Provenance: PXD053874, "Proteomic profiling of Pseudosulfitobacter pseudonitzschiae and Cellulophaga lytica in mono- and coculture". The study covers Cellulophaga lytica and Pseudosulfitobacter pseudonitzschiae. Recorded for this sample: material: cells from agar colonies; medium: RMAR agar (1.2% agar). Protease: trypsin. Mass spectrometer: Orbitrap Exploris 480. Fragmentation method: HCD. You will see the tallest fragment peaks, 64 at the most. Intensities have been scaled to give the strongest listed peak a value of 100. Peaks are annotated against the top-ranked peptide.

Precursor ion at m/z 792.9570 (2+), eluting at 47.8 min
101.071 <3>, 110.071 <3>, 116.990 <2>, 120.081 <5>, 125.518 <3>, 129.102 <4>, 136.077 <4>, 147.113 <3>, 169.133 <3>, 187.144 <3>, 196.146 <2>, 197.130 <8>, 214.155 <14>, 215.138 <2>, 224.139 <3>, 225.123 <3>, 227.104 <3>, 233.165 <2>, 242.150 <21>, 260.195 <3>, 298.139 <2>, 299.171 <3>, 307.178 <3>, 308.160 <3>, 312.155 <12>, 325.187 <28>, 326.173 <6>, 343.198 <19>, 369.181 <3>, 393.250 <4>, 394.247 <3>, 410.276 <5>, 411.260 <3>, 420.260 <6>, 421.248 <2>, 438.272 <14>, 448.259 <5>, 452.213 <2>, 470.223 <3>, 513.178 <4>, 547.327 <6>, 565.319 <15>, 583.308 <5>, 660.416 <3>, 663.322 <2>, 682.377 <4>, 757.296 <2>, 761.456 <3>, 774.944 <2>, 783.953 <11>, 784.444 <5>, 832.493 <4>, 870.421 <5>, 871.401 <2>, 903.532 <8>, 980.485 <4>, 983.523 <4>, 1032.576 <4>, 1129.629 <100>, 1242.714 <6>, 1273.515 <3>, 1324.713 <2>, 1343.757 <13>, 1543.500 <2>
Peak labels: 147.113 y1+ +K, 260.195 y2+ +L, 448.259 y4+ +GM, 547.327 y5+ +V, 660.416 y6+ +L, 761.456 y7+ +T, 832.493 y8+ +A, 903.532 y9+ +A, 1032.576 y10+ +E, 1129.629 y11+ +P, 565.319 y11++, 1242.714 y12+ +I, 1343.757 y13+ +T, 242.150 b2+ +QL, 343.198 b3+ +T, 682.377 b6+ +IPE, 129.102 y1-H2O+, 224.139 b2-H2O+, 225.123 b2-NH3+, 325.187 b3-H2O+, 326.173 b3-NH3+, 438.272 b4-H2O+, 101.071 a1+, 214.155 a2+, 783.953 precursor-H2O++, 784.444 precursor-NH3++, 187.144 int(LT-CO), 197.130 int(LT-H2O), 215.138 int(LT), 227.104 int(PE), 298.139 int(PEA), 470.223 int(PEAAT), 583.308 int(PEAATL)
Candidates, best first:
* QLTIPEAATLVGMLK, confident
PTMs: none
Molecular formula: C71H125N17O21S
Calculated monoisotopic mass: 1583.8957 Da
Precursor error: +2.4 ppm
Share of listed intensity explained: 76%
Taxon: Cellulophaga lytica
Residues whose order the peaks leave open: Q1-L2, G12-M13